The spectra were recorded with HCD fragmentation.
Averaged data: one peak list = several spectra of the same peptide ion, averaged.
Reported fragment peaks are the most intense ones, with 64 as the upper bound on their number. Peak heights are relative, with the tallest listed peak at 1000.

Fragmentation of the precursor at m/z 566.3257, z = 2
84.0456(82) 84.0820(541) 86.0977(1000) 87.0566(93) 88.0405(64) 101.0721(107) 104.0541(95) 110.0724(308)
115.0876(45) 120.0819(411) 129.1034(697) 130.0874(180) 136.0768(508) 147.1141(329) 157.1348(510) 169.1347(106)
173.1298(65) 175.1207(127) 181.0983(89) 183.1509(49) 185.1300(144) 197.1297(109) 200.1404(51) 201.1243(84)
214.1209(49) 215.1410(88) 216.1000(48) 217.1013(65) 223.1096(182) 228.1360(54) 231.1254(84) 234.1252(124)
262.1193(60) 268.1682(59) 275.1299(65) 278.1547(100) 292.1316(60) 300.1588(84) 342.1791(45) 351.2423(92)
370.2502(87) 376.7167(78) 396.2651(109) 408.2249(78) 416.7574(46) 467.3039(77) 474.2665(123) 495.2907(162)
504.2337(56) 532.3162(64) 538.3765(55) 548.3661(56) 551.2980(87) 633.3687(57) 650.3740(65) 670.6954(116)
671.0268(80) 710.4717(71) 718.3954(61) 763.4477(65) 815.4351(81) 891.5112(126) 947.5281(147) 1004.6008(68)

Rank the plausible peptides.
AIDAKEILMK
Assignment confidence: firm

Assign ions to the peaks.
{"immonium E-H2O": 84.05, "immonium K-NH3": 84.08, "immonium L/I": 86.10, "immonium D": 88.04, "immonium M": 104.05, "y1-H2O": 129.10, "y1-NH3": 130.09, "y1": 147.11, "a2": 157.13, "b2": 185.13, "y2": 278.15, "b3": 300.16, "y7 2+": 416.76, "y8 2+": 474.27, "y5": 633.37, "y8": 947.53}

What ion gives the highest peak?
The signal at m/z 86.0977 corresponds to immonium L/I, namely the immonium ion of leucine or isoleucine.

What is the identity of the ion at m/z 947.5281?
The signal at m/z 947.5281 corresponds to y8, namely the last 8 residues (DAKEILMK), charge 1+.

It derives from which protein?
Arabinose 5-phosphate isomerase GutQ (gutQ, P17115), residues 282 to 291.

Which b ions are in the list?
b2 and b3.